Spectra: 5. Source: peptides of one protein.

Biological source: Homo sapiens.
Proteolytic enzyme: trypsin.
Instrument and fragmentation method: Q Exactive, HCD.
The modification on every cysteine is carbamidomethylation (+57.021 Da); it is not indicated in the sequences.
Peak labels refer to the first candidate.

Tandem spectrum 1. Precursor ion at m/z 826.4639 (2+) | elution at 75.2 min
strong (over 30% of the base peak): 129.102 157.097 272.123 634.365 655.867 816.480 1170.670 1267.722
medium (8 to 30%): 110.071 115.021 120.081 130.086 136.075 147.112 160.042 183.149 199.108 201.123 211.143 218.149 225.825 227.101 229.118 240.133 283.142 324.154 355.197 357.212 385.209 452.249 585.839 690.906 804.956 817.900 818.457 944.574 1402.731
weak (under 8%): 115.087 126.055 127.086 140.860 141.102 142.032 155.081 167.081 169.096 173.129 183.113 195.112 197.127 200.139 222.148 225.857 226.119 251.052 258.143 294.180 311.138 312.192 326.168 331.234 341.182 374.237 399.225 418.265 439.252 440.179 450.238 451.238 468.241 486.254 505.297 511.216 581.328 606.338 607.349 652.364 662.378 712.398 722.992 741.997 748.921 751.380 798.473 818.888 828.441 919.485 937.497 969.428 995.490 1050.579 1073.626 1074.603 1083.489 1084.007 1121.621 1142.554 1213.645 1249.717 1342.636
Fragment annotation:
  129.10 a1
  130.09 y1-NH3
  147.11 y1
  157.10 b1
  183.15 LP-CO internal
  195.11 PP internal
  199.11 PE-CO internal
  200.14 y2-H2O
  201.12 y2-NH3
  211.14 LP internal
  218.15 y2
  227.10 PE internal
  229.12 DL internal
  240.13 EK-H2O internal
  258.14 EK internal
  272.12 b2
  294.18 PLT-H2O internal
  312.19 PLT internal
  324.15 PPE internal
  326.17 DLP internal
  331.23 y3
  355.20 PEK internal
  357.21 a3
  385.21 b3
  399.23 PLTS internal
  418.27 y4
  452.25 PPEK internal
  486.25 PLTSS internal
  505.30 y5
  585.84 y11^2
  634.37 y12^2
  690.91 y13^2
  798.47 y8-H2O
  816.48 y8
  944.57 y9
  1073.63 y10
  1170.67 y11
  1249.72 y12-H2O
  1267.72 y12
Shortlist:
1. (carb)-LDLPPEKPLTSSLAK - probable

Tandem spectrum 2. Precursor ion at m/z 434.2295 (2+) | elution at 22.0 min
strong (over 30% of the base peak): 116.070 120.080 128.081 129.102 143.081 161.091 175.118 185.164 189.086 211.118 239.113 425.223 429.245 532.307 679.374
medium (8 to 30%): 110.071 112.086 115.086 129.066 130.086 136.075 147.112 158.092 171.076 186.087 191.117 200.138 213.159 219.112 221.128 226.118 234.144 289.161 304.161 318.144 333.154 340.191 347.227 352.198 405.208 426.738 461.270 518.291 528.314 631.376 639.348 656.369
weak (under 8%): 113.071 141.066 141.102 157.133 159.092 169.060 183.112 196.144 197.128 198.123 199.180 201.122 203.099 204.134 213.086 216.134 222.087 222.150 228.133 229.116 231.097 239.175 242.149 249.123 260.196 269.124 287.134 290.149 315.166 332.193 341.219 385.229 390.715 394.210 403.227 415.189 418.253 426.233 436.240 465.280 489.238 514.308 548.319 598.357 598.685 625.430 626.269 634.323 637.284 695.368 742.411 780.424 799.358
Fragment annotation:
  120.08 F immonium
  129.10 y1-H2O
  130.09 y1-NH3
  147.11 y1
  161.09 a2
  171.08 b2-H2O
  189.09 b2
  216.13 y2-H2O
  234.14 y2
  315.17 NIS internal
  318.14 b3-H2O
  333.15 FAN internal
  340.19 y6^2
  347.23 y3
  390.72 y7^2
  425.22 parent-H2O^2
  461.27 y4
  532.31 y5
  634.32 b6
  679.37 y6
  780.42 y7
Shortlist:
1. STFANISK - secure

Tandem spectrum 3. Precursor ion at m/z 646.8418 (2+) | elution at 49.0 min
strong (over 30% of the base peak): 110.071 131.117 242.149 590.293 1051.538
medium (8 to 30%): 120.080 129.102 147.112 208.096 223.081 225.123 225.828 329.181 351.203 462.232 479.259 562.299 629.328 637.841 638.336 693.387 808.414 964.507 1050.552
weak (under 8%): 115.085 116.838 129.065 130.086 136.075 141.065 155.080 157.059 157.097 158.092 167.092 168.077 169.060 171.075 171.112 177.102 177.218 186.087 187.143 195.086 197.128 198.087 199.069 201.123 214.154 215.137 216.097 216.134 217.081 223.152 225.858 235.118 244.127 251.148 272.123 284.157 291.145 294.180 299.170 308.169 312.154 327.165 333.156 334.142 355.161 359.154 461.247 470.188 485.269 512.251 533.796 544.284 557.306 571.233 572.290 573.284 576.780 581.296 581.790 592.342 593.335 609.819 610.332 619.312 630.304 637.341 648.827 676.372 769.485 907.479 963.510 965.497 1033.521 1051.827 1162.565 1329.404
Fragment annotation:
  120.08 F immonium
  129.10 y1-H2O
  130.09 y1-NH3
  147.11 y1
  157.10 GV internal
  158.09 QG-CO internal
  186.09 QG internal
  187.14 TL-CO internal
  197.13 TL-H2O internal
  198.09 QS-H2O internal
  199.07 N(deam)T-H2O internal
  214.15 a2
  215.14 TL internal
  216.10 QS internal
  217.08 N(deam)T internal
  225.12 b2-NH3
  242.15 b2
  244.13 SGV internal
  272.12 GVN(deam) internal
  294.18 y2
  299.17 LQG internal
  312.15 b3-NH3
  329.18 b3
  333.16 QGF internal
  351.20 y3
  359.15 SGVN(deam) internal
  461.25 y4-H2O
  462.23 y4-NH3
  479.26 y4
  485.27 b5
  581.30 y11-H2O^2
  581.79 y11-NH3^2
  592.34 y5
  637.84 parent-H2O^2
  638.34 parent-NH3^2
  693.39 y6
  808.41 y7
  907.48 y8
  964.51 y9
  1033.52 y10-H2O
  1051.54 y10
  1162.57 y11-NH3
Shortlist:
1. LQSGVN(deam)TLQGFK - secure

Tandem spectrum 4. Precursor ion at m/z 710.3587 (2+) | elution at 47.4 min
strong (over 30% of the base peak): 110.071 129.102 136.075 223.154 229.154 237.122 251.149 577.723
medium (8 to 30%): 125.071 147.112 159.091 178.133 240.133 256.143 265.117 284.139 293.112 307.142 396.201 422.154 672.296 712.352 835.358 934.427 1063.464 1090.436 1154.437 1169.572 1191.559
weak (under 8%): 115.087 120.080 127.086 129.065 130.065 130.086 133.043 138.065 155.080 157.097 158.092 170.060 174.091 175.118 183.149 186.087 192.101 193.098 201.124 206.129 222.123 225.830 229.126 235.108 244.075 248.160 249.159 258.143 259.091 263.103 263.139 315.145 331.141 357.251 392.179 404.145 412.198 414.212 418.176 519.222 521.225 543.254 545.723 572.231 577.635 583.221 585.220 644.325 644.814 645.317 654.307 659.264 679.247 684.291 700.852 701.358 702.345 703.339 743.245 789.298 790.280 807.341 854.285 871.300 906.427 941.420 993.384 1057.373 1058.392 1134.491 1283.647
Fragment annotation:
  110.07 H immonium
  136.08 Y immonium
  223.15 a2
  229.15 y2
  251.15 b2
  357.25 y3
  392.18 EYV internal
  396.20 b3-H2O
  404.15 YEE-H2O internal
  414.21 b3
  422.15 YEE internal
  521.23 EEYV internal
  543.25 b4
  585.22 YEEY internal
  644.81 b10^2
  645.32 b10^2+i
  672.30 b5
  701.36 parent-H2O^2
  835.36 b6
  906.43 a7
  934.43 b7
  1063.46 b8
  1169.57 y9
  1191.56 b9
Shortlist:
1. HLYEEYVEKPL - secure

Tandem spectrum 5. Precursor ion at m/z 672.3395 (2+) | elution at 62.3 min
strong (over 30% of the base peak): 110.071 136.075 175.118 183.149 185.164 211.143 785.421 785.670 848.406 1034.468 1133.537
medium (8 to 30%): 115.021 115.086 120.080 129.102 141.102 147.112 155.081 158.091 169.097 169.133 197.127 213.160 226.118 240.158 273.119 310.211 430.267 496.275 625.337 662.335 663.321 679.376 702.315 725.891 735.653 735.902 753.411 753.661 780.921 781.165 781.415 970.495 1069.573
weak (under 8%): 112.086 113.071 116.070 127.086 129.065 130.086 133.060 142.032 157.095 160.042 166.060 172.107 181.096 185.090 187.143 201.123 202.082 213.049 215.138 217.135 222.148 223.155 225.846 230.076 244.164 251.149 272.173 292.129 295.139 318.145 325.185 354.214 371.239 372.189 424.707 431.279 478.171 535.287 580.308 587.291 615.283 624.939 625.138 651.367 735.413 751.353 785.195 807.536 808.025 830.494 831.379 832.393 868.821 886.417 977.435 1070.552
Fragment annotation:
  112.09 R-NH3 immonium
  136.08 Y immonium
  158.09 y1-NH3
  175.12 y1
  183.15 a2
  211.14 b2
  310.21 b3
  318.15 PGY internal
  354.21 y3-NH3
  371.24 y3
  424.71 y7^2
  478.17 PGYC internal
  496.28 b5
  751.35 y6
  831.38 y7-NH3
  848.41 y7
  1034.47 y9
  1133.54 y10
Shortlist:
1. PIVGEPGYCPVR - secure

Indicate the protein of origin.
Bromodomain-containing protein 7 (BRD7, Q9NPI1).

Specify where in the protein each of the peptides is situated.
HLYEEYVEKPL (13-23), LDLPPEKPLTSSLAK (113-127), PIVGEPGYCPVR (359-370), LQSGVNTLQGFK (378-389), STFANISK (416-423).

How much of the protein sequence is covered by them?
Out of 651 residues, 58; that is 9%.